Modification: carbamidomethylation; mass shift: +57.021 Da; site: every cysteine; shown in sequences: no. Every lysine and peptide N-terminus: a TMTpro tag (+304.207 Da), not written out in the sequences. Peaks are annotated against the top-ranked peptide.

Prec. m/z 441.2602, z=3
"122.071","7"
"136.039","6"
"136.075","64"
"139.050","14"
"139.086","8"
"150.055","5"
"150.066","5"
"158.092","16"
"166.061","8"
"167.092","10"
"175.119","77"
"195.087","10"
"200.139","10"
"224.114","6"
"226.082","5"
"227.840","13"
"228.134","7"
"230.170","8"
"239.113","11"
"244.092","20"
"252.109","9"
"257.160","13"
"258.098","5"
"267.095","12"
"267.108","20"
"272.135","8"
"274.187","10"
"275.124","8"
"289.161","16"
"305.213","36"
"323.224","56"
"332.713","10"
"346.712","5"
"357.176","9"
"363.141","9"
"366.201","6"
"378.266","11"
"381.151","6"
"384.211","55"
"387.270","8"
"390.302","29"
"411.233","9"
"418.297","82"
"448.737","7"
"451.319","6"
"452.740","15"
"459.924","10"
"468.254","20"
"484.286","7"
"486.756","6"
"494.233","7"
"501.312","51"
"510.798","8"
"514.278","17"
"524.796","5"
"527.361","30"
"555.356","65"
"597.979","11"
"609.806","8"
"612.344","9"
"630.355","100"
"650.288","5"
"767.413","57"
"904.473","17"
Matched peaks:
  630.355 y5
  418.297 b1
  175.119 y1
  555.356 b2
  767.413 y6
  384.211 y6++
  501.312 y4
  305.213 cleaved tag
  527.361 a2
  390.302 a1
  468.254 b5++
  244.092 EN internal
  267.108 HE internal
  904.473 y7
  158.092 y1-NH3
  452.740 y7++
  257.160 y2-NH3
  239.113 HE-CO internal
  200.139 NI-CO internal
  274.187 y2
  612.344 y5-H2O
  363.141 HEN-H2O internal
  357.176 ENI internal
  411.233 b4++
  275.124 HH internal
  387.270 y3
  228.134 NI internal
  494.233 HENI internal
  484.286 y4-NH3
  381.151 HEN internal
  524.796 b6++
  346.712 b3++
  226.082 EN-H2O internal
Peptide: LHHENIVR - confident, 99%
Modifications: only the fixed ones
Precursor error: +0.0 ppm
Intensity explained: 69%
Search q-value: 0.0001
Protein: eIF-2-alpha kinase GCN2 (EIF2AK4, Q9P2K8)
Protein positions: 643-650
Residues the ladder does not order: none

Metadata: Sample origin: Homo sapiens. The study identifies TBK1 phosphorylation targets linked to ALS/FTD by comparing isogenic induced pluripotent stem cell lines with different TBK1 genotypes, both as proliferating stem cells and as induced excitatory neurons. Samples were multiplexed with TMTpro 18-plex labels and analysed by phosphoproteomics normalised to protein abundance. Sample conditions: method: TMTpro 18-plex, Orbitrap HCD MS2. Digestion protease: trypsin. Fragmentation | HCD.